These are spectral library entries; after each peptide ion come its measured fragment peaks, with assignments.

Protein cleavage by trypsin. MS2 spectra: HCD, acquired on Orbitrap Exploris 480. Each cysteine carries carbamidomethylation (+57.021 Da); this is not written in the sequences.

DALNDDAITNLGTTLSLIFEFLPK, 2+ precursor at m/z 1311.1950
129.102|110 <y1-18>
147.113|130 <y1>
159.076|116 <a2>
187.071|230 <b2>
226.154|134 <y2-18>
228.134|141 <int LN>
230.077|153 <int ND>
244.165|999 <y2>
277.118|77 <int FE>
300.155|261 <b3>
302.097|110 <int DDA>
343.159|108 <int LND>
345.103|191 <int NDD>
357.249|224 <y3>
399.114|88
414.198|172 <b4>
415.185|82 <int DDAI>
416.140|300 <int NDDA>
424.183|103 <int FEF>
458.185|130 <int LNDD>
504.317|228 <y4>
511.212|74 <b5-18>
512.198|156 <b5-17>
529.224|325 <b5>
585.175|94
602.201|99
609.214|144
626.240|164 <b6-18>
627.227|176 <b6-17>
633.360|183 <y5>
644.251|184 <b6>
650.370|81
670.263|103
680.249|120
697.277|183 <b7-18>
698.263|405 <b7-17>
715.288|502 <b7>
780.430|435 <y6>
783.342|90
811.350|123 <b8-17>
828.372|195 <b8>
893.520|193 <y7>
894.546|82
911.406|91 <b9-18>
912.396|82 <b9-17>
929.415|98 <b9>
1006.599|101 <y8>
1093.629|275 <y9>
1109.591|81
1139.526|98 <b11-17>
1156.547|243 <b11>
1206.710|150 <y10>
1307.759|182 <y11>
1408.811|147 <y12>
1465.830|759 <y13>
1578.913|195 <y14>
1692.968|214 <y15>
1693.950|230
1694.910|79
1776.988|82 <y16-17>
1794.004|449 <y16>
1795.984|202
1907.084|94 <y17>
1908.089|120 <y17 iso1>
Chance of being right: 99%